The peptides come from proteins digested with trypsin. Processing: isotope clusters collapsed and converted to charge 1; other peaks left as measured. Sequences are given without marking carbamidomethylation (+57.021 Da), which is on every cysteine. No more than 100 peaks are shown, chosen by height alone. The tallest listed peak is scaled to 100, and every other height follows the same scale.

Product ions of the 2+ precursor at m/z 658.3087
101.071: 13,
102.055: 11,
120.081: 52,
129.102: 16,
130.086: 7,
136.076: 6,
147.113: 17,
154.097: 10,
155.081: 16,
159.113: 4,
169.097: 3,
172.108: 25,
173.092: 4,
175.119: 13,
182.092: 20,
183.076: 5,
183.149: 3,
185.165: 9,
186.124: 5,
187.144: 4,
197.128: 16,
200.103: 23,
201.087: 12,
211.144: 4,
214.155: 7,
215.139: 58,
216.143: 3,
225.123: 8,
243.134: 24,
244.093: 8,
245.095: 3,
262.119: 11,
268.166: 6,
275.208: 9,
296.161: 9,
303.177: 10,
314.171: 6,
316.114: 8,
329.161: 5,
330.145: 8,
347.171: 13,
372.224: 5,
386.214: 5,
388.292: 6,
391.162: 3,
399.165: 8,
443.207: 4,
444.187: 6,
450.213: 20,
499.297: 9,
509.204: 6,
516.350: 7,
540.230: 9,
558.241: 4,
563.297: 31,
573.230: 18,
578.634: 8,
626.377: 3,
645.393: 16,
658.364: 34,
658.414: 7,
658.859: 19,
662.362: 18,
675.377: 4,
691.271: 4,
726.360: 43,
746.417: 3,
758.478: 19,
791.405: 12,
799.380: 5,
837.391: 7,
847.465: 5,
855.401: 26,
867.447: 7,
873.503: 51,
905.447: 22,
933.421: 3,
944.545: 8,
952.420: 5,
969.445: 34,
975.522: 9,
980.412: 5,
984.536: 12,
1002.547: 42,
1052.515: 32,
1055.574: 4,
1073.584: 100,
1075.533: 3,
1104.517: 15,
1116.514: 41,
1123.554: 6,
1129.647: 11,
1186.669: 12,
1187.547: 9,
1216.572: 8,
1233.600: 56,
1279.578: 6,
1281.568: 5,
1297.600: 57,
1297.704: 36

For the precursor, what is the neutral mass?
The expression (m/z − 1.00728) × 2 evaluates to 1314.603 Da.

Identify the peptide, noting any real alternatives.
QAFNEYLM[Oxidation]QR (99%)

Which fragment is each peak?
  101.07 a1
  102.06 Imm-E
  120.08 Imm-F
  136.08 Imm-Y
  172.11 a2
  175.12 y1
  182.09 b2-18
  183.08 b2-17
  200.10 b2
  303.18 y2
  329.16 b3-18
  330.15 b3-17
  347.17 b3
  386.21 y3-64
  391.16 internal-FNE
  443.21 b4-18
  444.19 b4-17
  450.21 y3
  499.30 y4-64
  563.30 y4
  573.23 b5-17
  662.36 y5-64
  726.36 y5
  791.41 y6-64
  837.39 y6-18
  855.40 y6
  905.45 y7-64
  952.42 y7-17
  969.45 y7
  1052.52 y8-64
  1116.51 y8
  1123.55 y9-64
  1187.55 y9

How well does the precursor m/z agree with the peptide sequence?
A theoretical m/z of 658.3086 puts the error at +0.1 ppm.

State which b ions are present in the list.
b2 and b3.